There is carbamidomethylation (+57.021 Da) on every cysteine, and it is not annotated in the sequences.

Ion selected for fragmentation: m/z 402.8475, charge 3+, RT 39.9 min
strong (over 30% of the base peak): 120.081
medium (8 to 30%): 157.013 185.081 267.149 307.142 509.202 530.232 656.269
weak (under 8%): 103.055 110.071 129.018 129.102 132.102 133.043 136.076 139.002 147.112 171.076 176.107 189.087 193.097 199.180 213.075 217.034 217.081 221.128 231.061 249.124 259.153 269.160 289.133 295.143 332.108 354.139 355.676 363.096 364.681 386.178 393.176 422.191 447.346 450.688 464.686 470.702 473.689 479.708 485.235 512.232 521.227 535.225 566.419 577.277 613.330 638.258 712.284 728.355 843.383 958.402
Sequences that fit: {"FTDDDKTDHL": "99%"}
Formula: C51H75N13O21
Calculated monoisotopic mass: 1205.5200 Da
Intensity explained: 50%
Cleavages seen: 8 of 9
Order taken from the database: T7-D8
Matched peaks: 132.102 y1, 269.160 y2, 485.235 y4, 613.330 y5, 728.355 y6, 364.681 y6^2, 843.383 y7, 422.191 y7^2, 958.402 y8, 479.708 y8^2, 530.232 y9^2, 249.124 b2, 355.676 y6-H2O^2, 470.702 y8-H2O^2, 521.227 y9-H2O^2, 221.128 a2, 189.087 TD-CO internal, 217.081 TD internal, 231.061 DD internal, 332.108 TDD internal, 354.139 TDH internal, 110.071 imm(H), 120.081 imm(F)

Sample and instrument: Sample: Homo sapiens. Dissociation method: HCD.